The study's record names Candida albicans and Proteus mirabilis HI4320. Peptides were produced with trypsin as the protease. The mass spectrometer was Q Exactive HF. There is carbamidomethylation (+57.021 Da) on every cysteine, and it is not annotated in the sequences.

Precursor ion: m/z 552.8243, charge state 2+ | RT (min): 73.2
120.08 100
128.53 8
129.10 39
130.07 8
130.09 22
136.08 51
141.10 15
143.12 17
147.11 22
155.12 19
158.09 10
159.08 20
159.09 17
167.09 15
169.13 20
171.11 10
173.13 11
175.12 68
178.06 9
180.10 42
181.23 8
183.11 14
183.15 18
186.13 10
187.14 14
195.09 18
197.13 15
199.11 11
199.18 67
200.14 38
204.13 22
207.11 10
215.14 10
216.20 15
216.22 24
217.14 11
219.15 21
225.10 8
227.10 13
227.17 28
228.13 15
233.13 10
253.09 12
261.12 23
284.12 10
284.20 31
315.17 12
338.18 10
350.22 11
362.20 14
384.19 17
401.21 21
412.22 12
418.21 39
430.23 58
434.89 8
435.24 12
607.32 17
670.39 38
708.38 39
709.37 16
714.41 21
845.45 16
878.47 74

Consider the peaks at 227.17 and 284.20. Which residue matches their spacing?
For a gap of 57.03, the match is glycine (G), with residue mass 57.02.

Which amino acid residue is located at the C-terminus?
That is arginine (R).

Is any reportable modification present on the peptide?
No.

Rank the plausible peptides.
ILGLTATPYR
Probability correct: 0.99
Next best: nothing close

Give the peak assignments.
y1 175.12; y2 338.18; y3 435.24; y5 607.32; y8 878.47; b2 227.17; b3 284.20; y1-NH3 158.09; y3-NH3 418.21; a2 199.18; Y immonium 136.08

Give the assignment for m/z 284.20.
m/z 284.20 is due to b3, that is, the first 3 residues (ILG), charge 1+.

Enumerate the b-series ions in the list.
b2 and b3.

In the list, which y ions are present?
y1, y2, y3, y5 and y8.

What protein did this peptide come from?
Helicase (PMI0827, B4ET94, Proteus mirabilis), residues 148 to 157.